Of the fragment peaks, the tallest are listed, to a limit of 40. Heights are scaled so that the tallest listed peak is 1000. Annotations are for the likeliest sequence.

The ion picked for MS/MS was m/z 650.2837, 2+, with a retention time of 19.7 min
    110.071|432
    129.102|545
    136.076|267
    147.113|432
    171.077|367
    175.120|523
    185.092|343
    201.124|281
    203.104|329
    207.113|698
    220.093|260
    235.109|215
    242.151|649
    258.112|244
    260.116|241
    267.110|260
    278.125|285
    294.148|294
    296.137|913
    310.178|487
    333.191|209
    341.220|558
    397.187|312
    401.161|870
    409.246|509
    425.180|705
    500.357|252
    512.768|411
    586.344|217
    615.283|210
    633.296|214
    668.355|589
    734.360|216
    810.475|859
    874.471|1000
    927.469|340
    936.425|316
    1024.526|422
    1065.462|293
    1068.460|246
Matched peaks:
- 175.120: y1+ +R
- 734.360: y6+
- 936.425: y8+ +SD
- 1065.462: y9+ +E
- 235.109: b2+ +SF
- 207.113: a2+
- 110.071: imm H
- 136.076: imm Y
First choice: SFESDAYHSTR [0.90]
Modified residues: none
Calculated monoisotopic mass: 1298.5527 Da
Error: +0.1 ppm
Intensity explained: 18%
Bond coverage: 4 of 10
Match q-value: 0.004
Protein match: LD24696p (Ar4, Q7JVH6)
Species: Drosophila melanogaster
Measured neutral mass: 1298.553 Da
Order not fixed by the main ion series: S1-F2, S4-D5, A6-T10

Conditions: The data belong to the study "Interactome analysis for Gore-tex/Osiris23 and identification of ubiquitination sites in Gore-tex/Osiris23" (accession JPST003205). Sample origin: Drosophila melanogaster. Conditions of this sample: strain: Schneider 2 (S2) cells; material: cultured cells; medium: Sf-900II serum-free medium. Protein digestion was performed with trypsin.